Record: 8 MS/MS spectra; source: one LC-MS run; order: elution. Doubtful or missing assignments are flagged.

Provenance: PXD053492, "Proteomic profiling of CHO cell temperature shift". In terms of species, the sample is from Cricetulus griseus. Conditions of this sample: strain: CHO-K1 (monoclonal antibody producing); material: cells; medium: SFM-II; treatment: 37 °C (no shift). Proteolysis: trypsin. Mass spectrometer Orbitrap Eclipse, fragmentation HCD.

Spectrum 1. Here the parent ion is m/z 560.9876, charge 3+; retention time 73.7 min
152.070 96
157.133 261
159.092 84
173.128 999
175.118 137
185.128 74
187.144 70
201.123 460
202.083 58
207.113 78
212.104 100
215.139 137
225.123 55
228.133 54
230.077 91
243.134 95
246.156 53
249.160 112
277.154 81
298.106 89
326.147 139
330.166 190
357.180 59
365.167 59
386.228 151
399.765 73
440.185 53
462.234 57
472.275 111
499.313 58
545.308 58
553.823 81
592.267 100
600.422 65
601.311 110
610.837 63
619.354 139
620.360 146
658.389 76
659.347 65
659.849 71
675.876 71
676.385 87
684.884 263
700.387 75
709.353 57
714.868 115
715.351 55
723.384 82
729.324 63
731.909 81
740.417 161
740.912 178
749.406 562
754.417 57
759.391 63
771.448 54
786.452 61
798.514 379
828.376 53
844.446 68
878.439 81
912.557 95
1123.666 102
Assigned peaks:
173.13,a2
201.12,b2
326.15,internal-NPN
330.17,b3
357.18,internal-ELN
399.77,y7++
440.19,internal-NPNN
553.82,y10-NH3++
600.42,y5
610.84,y11-NH3++
619.35,y11++
731.91,y13-NH3++
740.42,y13++
740.91,y13++ M+1
798.51,y7
912.56,y8
1123.67,y10
Top candidate: SLELNPNNPTAILRK with an M+1 precursor [99%]
Elemental formula: C73H126N22O23
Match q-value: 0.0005
Source protein: Protein SGT1 homolog (Sugt1, A0A8C2MWC2)

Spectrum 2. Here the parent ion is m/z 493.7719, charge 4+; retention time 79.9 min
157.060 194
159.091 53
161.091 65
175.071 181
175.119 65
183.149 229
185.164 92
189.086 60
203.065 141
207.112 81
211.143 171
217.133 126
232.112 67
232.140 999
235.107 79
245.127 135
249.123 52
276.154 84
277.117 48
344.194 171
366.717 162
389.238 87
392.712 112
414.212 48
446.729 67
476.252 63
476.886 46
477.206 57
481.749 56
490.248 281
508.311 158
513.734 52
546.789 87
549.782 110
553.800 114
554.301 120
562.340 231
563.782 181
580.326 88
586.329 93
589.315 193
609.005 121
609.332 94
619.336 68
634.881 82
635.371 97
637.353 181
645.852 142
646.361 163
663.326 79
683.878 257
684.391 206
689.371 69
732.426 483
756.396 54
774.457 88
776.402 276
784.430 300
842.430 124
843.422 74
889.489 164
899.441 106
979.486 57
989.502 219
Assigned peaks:
207.11,a2
235.11,b2
276.15,y2
366.72,y6++
389.24,y3
563.78,b10++
635.37,y5
732.43,y6
989.50,b9
Top candidate: FSARPTSLEHIPFVIEK with an M+1 precursor [99%]
Elemental formula: C92H143N23O25
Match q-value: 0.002

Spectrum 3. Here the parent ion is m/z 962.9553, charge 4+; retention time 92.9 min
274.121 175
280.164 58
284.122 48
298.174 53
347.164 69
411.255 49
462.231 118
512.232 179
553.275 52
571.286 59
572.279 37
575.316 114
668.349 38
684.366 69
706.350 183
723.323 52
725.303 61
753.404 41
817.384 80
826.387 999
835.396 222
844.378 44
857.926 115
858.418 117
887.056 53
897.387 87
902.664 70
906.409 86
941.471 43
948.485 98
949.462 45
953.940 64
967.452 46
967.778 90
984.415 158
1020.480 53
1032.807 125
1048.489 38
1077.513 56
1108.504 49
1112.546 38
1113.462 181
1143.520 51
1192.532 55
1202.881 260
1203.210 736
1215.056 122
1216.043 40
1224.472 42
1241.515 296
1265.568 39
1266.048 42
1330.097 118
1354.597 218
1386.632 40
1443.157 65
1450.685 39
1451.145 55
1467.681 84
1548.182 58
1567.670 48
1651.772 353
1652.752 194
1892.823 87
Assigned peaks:
284.12,internal-PGE
462.23,y4
512.23,internal-PGEID
575.32,y5
706.35,y6
753.40,b7
817.38,y7-H2O
835.40,y7
902.66,y32++++
948.49,y8
967.78,b26+++
1032.81,y27+++
1048.49,b28+++
1077.51,y9
1192.53,y10
1203.21,y32+++
1215.06,y21++
1386.63,b25++
1567.67,y13
1892.82,y16
Top candidate: LKPGEIDPN(deam)PETKPARPDPIDMDEDELEMLSEAR [30%]

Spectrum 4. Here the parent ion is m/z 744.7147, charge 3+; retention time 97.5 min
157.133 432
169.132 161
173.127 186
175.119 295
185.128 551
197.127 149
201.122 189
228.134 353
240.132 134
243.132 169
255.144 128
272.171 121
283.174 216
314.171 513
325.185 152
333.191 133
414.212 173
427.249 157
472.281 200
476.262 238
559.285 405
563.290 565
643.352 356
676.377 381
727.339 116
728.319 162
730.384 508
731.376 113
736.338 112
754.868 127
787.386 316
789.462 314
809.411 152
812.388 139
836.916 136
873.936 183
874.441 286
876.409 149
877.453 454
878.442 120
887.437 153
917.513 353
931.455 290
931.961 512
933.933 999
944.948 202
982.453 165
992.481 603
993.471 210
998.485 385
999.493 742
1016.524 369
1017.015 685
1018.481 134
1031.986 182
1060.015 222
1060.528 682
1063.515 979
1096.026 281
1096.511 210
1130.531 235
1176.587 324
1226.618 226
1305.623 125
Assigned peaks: no assignments
Top candidate: no peptide assigned

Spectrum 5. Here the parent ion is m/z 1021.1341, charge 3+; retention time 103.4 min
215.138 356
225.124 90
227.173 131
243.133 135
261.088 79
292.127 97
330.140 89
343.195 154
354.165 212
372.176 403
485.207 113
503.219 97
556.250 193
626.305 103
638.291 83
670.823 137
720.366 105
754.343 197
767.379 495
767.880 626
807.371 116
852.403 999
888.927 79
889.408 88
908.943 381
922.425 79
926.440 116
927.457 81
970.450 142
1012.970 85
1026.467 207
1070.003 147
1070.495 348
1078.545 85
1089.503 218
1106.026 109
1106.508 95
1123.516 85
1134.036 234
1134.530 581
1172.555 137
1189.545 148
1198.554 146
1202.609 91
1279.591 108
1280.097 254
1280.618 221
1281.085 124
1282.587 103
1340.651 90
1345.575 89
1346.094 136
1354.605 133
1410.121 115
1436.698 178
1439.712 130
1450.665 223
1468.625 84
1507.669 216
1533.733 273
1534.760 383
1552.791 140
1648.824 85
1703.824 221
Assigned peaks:
215.14,a2
225.12,b2-H2O
243.13,b2
261.09,internal-EM
292.13,internal-YQ
354.17,b3-H2O
372.18,b3
485.21,b4-H2O
503.22,b4
556.25,y4
767.38,y13++
767.88,y13++ M+1
888.93,y15++
926.44,y8
970.45,y16++
1026.47,y17-NH3++
1070.50,y18++
1089.50,y9
1106.03,y19++
1134.53,y20++
1189.55,y21-H2O++
1198.55,y21++
1202.61,y10
1280.10,y22++
1410.12,y24++
1436.70,y12
1533.73,y13
Top candidate: EIEMYQGAAQ(deam)YENPPHIYALADSMYR [40%]; EIEMYQGAAQYENPPHIYALADSMYR with an M+1 precursor [35%]; EIEMYQ(deam)GAAQYENPPHIYALADSMYR [10%]

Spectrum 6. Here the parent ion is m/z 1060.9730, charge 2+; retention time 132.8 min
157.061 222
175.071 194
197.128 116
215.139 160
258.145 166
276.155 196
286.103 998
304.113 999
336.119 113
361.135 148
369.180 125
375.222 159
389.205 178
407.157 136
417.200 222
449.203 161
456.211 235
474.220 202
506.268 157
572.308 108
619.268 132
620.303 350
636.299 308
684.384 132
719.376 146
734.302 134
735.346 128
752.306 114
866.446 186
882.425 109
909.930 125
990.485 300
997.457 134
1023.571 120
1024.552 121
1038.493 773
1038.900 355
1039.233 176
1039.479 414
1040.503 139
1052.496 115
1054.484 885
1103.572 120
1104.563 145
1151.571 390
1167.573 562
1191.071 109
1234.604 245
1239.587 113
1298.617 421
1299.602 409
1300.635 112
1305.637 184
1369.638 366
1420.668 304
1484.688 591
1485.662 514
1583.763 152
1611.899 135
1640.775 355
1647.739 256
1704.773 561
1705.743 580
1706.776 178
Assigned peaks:
157.06,b2-H2O
175.07,b2
258.15,y2-H2O
276.16,y2
286.10,b3-H2O
304.11,b3
336.12,internal-GYD
375.22,y3
389.21,a4
407.16,internal-GYDA
417.20,b4
449.20,internal-IGYD
456.21,b5-H2O
474.22,b5
506.27,y4
619.27,b6-H2O
620.30,y5
719.38,y6
734.30,b7-H2O
752.31,b7
866.45,y7
1038.49,y9
1151.57,y10
1298.62,y11
1369.64,y12
1484.69,y13
1647.74,y14
1704.77,y15
Top candidate: SSEIGYDAM(ox)LGDFVNMVEK [99%]
Elemental formula: C91H141N21O33S2

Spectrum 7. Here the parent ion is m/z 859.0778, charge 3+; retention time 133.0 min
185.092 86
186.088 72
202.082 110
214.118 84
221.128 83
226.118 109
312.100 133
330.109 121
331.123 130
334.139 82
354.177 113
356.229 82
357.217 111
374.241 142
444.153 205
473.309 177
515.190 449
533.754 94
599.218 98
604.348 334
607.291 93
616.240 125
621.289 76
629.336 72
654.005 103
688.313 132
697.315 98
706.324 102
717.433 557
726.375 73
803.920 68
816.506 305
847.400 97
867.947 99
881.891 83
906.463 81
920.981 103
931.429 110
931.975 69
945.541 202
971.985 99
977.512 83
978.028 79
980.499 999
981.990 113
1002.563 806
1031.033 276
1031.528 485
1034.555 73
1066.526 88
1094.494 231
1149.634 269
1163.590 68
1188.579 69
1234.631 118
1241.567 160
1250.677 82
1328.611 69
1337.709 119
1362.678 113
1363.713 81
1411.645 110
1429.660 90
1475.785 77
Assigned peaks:
312.10,b3-H2O
330.11,b3
354.18,internal-PQQ
444.15,b4
515.19,b5
599.22,b6-NH3
616.24,b6
803.92,y13++
867.95,y14++
906.46,y7
931.98,y15++
971.99,y16-NH3++
980.50,y16++
1031.03,y17++
1031.53,y17++ M+1
1034.56,y8
1066.53,y18++
1163.59,y9
1234.63,y10
1362.68,y11
1475.79,y12
Top candidate: C(pyrocam)SVNATPQQMLQAEKEVENFLR [70%]

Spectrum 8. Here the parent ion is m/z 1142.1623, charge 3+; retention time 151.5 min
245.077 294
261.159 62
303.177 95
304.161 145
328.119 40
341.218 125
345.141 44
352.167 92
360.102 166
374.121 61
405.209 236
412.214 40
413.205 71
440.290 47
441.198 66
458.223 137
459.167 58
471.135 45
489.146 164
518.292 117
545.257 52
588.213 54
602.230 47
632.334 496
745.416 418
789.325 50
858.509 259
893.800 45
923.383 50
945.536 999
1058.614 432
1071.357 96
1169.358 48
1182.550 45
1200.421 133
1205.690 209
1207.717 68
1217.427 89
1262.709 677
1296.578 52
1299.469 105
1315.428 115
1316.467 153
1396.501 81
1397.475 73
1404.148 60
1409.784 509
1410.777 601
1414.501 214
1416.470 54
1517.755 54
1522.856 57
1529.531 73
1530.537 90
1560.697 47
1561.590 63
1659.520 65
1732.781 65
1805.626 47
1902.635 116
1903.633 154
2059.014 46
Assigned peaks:
245.08,internal-ED
261.16,internal-IF
304.16,y2
328.12,b3-NH3
341.22,internal-LLN
345.14,b3
352.17,internal-FGF
360.10,internal-DDE
374.12,internal-EDE
405.21,y3
441.20,b4-NH3
458.22,b4
489.15,internal-DEDE
518.29,y4
545.26,b5
632.33,y5
745.42,y6
789.33,b7
858.51,y7
945.54,y8
1058.61,y9
1071.36,b9
1169.36,b10-NH3
1205.69,y10
1217.43,b11-H3PO4
1262.71,y11
1315.43,b11
1396.50,b12-H2O
1397.48,b12-NH3
1409.78,y12
1410.78,y12 M+1
1414.50,b12
1522.86,y13
1529.53,b13
1530.54,b13 M+1
1902.64,b16
1903.63,b16 M+1
Top candidate: QTDISEDS(ph)DDEVDEDEIFGFISLLNLTER [95%]
Elemental formula: C142H219N34O62P
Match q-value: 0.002
Source protein: BRCA2 and CDKN1A-interacting protein (Bccip, G3IGN7)